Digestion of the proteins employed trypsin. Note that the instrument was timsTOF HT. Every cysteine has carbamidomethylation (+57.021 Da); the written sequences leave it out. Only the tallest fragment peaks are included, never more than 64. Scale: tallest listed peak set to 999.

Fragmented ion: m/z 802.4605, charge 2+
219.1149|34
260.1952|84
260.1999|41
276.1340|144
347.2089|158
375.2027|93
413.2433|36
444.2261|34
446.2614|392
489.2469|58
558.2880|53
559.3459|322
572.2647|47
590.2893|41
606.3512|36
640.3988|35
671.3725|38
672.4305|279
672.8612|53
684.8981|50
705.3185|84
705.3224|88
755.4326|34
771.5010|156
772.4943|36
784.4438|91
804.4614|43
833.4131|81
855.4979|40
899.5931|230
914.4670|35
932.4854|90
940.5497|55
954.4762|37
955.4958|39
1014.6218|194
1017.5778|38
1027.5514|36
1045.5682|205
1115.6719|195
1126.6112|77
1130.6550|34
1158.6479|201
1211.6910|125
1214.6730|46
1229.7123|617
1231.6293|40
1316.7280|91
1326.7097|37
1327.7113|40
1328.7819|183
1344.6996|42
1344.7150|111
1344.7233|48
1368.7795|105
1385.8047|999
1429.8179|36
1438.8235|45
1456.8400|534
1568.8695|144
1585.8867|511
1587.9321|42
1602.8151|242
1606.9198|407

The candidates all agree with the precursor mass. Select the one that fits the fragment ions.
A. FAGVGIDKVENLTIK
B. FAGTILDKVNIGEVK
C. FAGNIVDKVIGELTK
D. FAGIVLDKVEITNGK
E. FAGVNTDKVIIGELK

E

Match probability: 0.99
Peaks accounted for: 1385.8047 is y13, 1229.7123 is y11, 1456.8400 is y14, 446.2614 is y4, 559.3459 is y5, 672.4305 is y6, 899.5931 is y8, 1045.5682 is b10, 1158.6479 is b11, 1115.6719 is y10, 1014.6218 is y9, 1328.7819 is y12, 347.2089 is a4, 771.5010 is y7, 276.1340 is b3, 1211.6910 is y11-H2O, 1344.7150 is b13, 1368.7795 is y13-NH3, 375.2027 is b4, 1316.7280 is a13, 932.4854 is b9, 705.3185 is b7, 260.1952 is y2, 833.4131 is b8, 489.2469 is b5, 672.8612 is b13++, 684.8981 is y13-NH3++, 1438.8235 is y14-H2O, 590.2893 is b6, 1327.7113 is b13-H2O M+1, 1017.5778 is a10, 1326.7097 is b13-H2O, 1027.5514 is b10-H2O, 606.3512 is y11-H2O++, 413.2433 is internal-IIGE, 914.4670 is b9-H2O, 1130.6550 is a11, 219.1149 is b2